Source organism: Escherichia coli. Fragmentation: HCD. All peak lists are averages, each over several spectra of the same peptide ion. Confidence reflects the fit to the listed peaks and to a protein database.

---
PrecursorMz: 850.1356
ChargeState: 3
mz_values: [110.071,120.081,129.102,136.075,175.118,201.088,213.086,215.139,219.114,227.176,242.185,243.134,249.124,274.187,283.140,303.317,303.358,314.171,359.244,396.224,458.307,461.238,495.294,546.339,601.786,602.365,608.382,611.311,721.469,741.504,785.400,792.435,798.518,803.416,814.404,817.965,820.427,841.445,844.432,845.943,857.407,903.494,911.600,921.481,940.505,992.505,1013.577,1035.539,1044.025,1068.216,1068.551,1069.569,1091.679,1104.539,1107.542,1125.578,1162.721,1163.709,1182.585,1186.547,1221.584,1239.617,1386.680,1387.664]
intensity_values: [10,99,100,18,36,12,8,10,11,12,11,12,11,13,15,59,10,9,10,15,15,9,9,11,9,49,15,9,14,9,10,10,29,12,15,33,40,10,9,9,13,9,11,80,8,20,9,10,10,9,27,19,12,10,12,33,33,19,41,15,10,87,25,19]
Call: IKPGQLVLLEAFGGGFTW[+31.9898]GSALVR
ID confidence: high
Runners-up: none
Molecular formula: C119H186N30O32
Calculated mass: 2547.3849 Da
Share of listed intensity explained: 63%
Bond coverage: 13 of 23
From protein: Beta-ketoacyl-[acyl-carrier-protein] synthase III (fabH, P0A6R0)
Taxon: Escherichia coli
Fragment matches:
y(1): 175.12
y(2): 274.19
y(4): 458.31
y(6): 602.37
y(7): 820.43
y(8): 921.48
y(8)²⁺: 461.24
y(9): 1068.55
y(10): 1125.58
y(11): 1182.59
y(12): 1239.62
y(13): 1386.68
b(2): 242.19
b(10): 1091.68
b(10)²⁺: 546.34
b(11): 1162.72
y(7)-NH3: 803.42
y(10)-H2O: 1107.54
y(12)-H2O: 1221.58
y(12)-H2O²⁺: 611.31
EA internal: 201.09
LE-CO internal: 215.14
AF internal: 219.11
LL internal: 227.18
LE internal: 243.13
FT internal: 249.12
PGQ internal: 283.14
LEA internal: 314.17
PGQL internal: 396.22
PGQLV internal: 495.29
PGQLVL internal: 608.38
imm F: 120.08
y(9) M+1: 1069.57
b(11) M+1: 1163.71
y(13) M+1: 1387.66